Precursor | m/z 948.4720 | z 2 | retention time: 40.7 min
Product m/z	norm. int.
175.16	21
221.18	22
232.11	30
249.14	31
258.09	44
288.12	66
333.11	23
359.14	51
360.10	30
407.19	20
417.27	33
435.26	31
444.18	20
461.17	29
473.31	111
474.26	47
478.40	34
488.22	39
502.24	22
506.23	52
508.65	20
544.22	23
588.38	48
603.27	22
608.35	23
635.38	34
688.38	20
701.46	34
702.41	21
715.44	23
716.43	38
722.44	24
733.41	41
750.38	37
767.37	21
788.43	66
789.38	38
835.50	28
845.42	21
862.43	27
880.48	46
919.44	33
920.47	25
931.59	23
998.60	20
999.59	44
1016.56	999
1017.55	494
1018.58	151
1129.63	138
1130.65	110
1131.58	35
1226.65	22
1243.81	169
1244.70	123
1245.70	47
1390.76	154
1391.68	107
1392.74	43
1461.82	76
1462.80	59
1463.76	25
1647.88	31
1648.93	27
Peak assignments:
| m/z | ion |
|---|---|
| 175.16 | y1 +R |
| 473.31 | y4 +LQG |
| 588.38 | y5 +D |
| 701.46 | y6 +L |
| 788.43 | y7 +S |
| 919.44 | y8 +M |
| 1016.56 | y9 +P |
| 1129.63 | y10 +L |
| 1243.81 | y11 +N |
| 1390.76 | y12 +F |
| 1461.82 | y13 +A |
| 249.14 | b2 +FT |
| 435.26 | b4 +GE |
| 506.23 | b5 +A |
| 767.37 | b7 +FN |
| 880.48 | b8 +L |
| 998.60 | y9-H2O |
| 999.59 | y9-NH3 |
| 1226.65 | y11-NH3 |
| 288.12 | b3-H2O |
| 417.27 | b4-H2O |
| 488.22 | b5-H2O |
| 635.38 | b6-H2O |
| 750.38 | b7-NH3 |
| 862.43 | b8-H2O |
| 221.18 | a2 |
| 407.19 | a4 |
| 478.40 | a5 |
| 474.26 | y4 M+1 |
| 789.38 | y7 M+1 |
| 1017.55 | y9 M+1 |
| 1130.65 | y10 M+1 |
| 1244.70 | y11 M+1 |
| 1391.68 | y12 M+1 |
| 1462.80 | y13 M+1 |
Peptide candidates:
1) FTGEAFNLPMSLDLQGR 99%
Modifications: none | Formula: C84H130N22O26S | Precursor mass error: +2.5 ppm | Intensity explained: 78% | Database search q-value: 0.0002 | Neutral mass: 1894.929 Da | Order taken from the database: F1-T2, G3-E4, L14-G16

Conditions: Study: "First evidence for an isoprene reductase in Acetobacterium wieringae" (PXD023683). Conditions of this sample: organism: enrichment culture (Acetobacterium wieringae and Comamonas sp.); material: cells; medium: H2/bicarbonate minimal medium; treatment: no isoprene; time: 10 days. The peptides result from digestion with trypsin. MS instrument: Orbitrap Fusion Lumos | fragmentation: HCD. Fragment m/z values are accurate only to about 0.5.